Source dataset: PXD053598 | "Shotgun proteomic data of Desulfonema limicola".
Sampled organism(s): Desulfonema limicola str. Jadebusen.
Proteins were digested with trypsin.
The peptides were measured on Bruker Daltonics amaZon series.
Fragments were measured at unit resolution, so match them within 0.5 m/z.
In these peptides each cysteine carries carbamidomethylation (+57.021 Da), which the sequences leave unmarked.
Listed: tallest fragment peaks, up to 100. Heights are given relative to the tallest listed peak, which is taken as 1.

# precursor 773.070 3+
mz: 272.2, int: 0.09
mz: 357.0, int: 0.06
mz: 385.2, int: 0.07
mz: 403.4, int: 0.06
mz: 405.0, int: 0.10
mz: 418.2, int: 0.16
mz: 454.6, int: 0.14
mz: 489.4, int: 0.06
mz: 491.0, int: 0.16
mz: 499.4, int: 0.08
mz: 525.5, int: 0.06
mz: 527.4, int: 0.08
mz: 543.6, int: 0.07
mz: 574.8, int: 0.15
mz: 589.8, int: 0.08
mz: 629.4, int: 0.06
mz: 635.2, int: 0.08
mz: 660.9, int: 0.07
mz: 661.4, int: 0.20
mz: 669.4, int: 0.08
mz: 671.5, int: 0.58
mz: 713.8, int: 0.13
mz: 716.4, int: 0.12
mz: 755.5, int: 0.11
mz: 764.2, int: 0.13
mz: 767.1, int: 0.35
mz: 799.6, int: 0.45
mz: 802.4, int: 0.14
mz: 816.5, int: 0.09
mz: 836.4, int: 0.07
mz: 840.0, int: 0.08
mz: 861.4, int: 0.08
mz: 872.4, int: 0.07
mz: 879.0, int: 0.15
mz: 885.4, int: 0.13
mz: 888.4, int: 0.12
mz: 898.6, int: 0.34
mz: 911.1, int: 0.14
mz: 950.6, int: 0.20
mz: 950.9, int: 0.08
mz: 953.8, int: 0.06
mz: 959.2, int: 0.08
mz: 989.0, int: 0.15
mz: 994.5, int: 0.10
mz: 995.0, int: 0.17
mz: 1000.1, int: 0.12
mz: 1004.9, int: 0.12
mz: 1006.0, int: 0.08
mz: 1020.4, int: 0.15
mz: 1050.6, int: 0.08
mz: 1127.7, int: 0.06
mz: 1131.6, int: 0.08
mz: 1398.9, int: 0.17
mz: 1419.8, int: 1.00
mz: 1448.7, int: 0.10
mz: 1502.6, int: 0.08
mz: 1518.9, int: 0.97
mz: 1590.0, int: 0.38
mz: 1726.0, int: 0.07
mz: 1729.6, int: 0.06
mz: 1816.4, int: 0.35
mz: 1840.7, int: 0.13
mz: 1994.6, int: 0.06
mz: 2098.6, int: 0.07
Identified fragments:
* 418.2 = y4
* 671.5 = y7
* 799.6 = y8
* 898.6 = y9
* 357.0 = b6++
* 660.9 = b11++
* 1419.8 = b12
* 1518.9 = b13
* 872.4 = b15++
* 950.6 = b17++
* 1000.1 = b18++
* 1726.0 = b15-H2O
* 499.4 = y10++ or y5-H2O
* 767.1 = precursor-H2O+++
Leading candidate: IIEINEQDMYAVVQPGVVTAK, probability 0.90
Mods: none; Elemental formula: C103H169N25O33S; Explained intensity: 44%; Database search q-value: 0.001; Protein match: Lactate dehydrogenase, subunit alpha (ldhA, A0A975BBB0); Residues: 97-117; Species: Desulfonema limicola; Measured neutral mass: 2316.188 Da